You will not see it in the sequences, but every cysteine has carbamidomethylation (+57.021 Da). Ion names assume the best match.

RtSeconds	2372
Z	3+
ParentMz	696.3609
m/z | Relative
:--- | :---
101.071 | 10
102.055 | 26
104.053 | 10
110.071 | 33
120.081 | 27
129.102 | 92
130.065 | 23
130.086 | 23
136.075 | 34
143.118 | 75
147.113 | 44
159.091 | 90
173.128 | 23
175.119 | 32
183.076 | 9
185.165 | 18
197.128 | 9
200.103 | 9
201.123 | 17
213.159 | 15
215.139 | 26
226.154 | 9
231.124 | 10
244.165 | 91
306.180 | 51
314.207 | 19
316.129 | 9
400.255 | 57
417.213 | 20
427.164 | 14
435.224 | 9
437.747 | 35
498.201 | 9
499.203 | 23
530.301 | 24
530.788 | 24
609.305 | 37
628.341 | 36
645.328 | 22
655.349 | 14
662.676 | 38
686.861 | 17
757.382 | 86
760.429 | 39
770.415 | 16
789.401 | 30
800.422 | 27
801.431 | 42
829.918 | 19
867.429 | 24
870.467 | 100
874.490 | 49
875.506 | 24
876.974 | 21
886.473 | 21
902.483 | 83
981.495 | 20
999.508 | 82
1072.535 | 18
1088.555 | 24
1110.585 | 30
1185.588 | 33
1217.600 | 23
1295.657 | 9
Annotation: [(147.11, "y1"), (400.26, "y4"), (628.34, "y6"), (757.38, "y7"), (870.47, "y8"), (999.51, "y9"), (1185.59, "y10"), (789.40, "b7"), (902.48, "b8"), (1088.56, "b9"), (1217.60, "b10"), (609.31, "b10(2+)"), (129.10, "y1-H2O"), (130.09, "y1-NH3"), (981.50, "y9-H2O"), (874.49, "a8"), (102.06, "E immonium"), (120.08, "F immonium"), (159.09, "W immonium")]
Hits:
* RKGFNEGLWEIENNPGVK (0.90)
Calculated monoisotopic mass: 2086.0596 Da | Precursor mass error: +0.6 ppm | Explained intensity: 47% | Bonds covered: 8 of 17 | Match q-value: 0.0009 | From protein: Hepatoma-derived growth factor-related protein 3 (HDGFL3, Q9Y3E1) | Organism: Homo sapiens | Precursor neutral mass: 2086.061 Da

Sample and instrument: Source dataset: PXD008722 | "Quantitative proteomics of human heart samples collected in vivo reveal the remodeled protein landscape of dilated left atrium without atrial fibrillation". Species sampled: Homo sapiens. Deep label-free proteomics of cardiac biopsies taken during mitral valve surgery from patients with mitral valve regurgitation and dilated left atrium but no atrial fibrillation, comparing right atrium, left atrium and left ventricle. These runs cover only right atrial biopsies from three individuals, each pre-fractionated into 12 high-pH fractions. Conditions of this sample: material: right atrium biopsy; clinical group: mitral valve regurgitation; fraction: 4. Cleavage enzyme: trypsin. Spectra from Q Exactive, fragmentation method HCD.